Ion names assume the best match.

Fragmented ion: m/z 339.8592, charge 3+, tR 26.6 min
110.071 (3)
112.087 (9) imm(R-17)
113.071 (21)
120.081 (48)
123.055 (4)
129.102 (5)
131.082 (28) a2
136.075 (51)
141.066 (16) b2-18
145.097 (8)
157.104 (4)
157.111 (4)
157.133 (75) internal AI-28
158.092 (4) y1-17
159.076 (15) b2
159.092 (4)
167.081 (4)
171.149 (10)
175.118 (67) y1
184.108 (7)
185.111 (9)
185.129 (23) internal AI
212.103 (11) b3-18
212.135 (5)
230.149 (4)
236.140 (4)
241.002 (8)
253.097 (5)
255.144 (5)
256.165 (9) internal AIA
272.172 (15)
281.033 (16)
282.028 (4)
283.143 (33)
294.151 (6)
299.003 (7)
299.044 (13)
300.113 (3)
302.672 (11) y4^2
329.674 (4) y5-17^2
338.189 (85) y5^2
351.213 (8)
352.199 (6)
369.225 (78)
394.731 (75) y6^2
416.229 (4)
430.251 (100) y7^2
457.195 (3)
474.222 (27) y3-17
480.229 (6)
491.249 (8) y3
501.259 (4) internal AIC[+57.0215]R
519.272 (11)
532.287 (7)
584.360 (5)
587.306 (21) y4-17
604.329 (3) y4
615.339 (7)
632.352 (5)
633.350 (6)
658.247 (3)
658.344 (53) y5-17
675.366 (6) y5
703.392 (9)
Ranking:
- GTAIAIC[+57.0215]RR 99%
Mods: carbamidomethylation on C7; Chemical formula: C41H76N16O12S; Calculated monoisotopic mass: 1016.5549 Da; Precursor mass error: +0.8 ppm; Share of listed intensity explained: 58%; Cleavages seen: 6 of 8; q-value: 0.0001; Taxon: Mus musculus; Neutral mass: 1016.556 Da; Order not shown by the fragments: G1-T2, C7-R8

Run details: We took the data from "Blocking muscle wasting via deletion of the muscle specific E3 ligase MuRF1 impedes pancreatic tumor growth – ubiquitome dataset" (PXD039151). The sample was taken from Mus musculus. The study asks whether the muscle-specific E3 ubiquitin ligase MuRF1 is required for muscle wasting caused by pancreatic cancer. Wild-type and MuRF1 knockout mice received orthotopic KPC pancreatic tumor cells or saline (sham), and tibialis anterior muscles were collected over tumor progression. This dataset covers the ubiquitinome, measured on pooled muscle samples per group. Experimental condition: material: tibialis anterior muscle (pooled); extract: diGly (K-ε-GG) ubiquitin remnant peptide enrichment. The proteins underwent trypsin digestion. Note that the data were acquired on Orbitrap Fusion Lumos with HCD fragmentation.